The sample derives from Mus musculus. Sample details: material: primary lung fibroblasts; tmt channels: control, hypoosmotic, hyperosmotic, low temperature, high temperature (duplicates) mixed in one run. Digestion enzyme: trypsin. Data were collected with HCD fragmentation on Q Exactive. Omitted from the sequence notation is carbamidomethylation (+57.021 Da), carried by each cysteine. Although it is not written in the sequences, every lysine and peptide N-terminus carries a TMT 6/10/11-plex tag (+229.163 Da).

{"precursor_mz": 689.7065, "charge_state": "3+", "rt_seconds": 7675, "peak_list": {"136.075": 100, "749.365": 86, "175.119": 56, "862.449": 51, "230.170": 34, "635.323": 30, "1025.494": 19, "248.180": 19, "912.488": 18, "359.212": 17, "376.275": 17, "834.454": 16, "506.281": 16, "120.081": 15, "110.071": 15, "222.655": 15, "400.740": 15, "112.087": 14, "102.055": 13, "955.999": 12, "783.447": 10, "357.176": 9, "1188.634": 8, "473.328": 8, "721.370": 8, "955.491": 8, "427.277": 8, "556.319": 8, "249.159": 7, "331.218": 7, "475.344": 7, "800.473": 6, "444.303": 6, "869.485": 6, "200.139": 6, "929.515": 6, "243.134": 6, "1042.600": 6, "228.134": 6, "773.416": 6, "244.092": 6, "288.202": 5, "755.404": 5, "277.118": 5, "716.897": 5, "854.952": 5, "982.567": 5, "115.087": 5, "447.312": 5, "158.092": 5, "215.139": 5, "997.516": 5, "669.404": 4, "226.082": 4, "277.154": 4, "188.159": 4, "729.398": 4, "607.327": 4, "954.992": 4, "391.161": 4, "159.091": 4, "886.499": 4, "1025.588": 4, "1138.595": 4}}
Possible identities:
1) EFENLYIENLELRR (99%)
Monoisotopic mass: 2066.0999 Da | Backbone bonds with an ion: 11 of 13 | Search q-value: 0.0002 | Organism: Mus musculus | Order taken from the database: N9-E11
Peak labels: 175.12 is y1 +R, 331.22 is y2 +R, 444.30 is y3 +L, 222.66 is y3^2, 800.47 is y6 +NLE, 400.74 is y6^2, 929.52 is y7 +E, 1042.60 is y8 +I, 716.90 is y11^2 +NLY, 854.95 is y13^2 +FE, 359.21 is b1 +E, 506.28 is b2 +F, 635.32 is b3 +E, 749.37 is b4 +N, 862.45 is b5 +L, 1138.60 is b7 +YI, 158.09 is y1-NH3, 427.28 is y3-NH3, 556.32 is y4-NH3, 669.40 is y5-NH3, 783.45 is y6-NH3, 912.49 is y7-NH3, 1188.63 is y9-NH3, 607.33 is a3, 721.37 is a4, 834.45 is a5, 200.14 is int. NL-CO, 215.14 is int. IE-CO, 226.08 is int. EN-H2O, 228.13 is int. NL, 243.13 is int. IE, 244.09 is int. EN, 249.16 is int. LY-CO, 277.12 is int. FE, 277.15 is int. LY, 357.18 is int. ENL, 391.16 is int. FEN, 102.06 is E immonium, 112.09 is R-NH3 immonium, 120.08 is F immonium, 136.08 is Y immonium, 230.17 is intact tag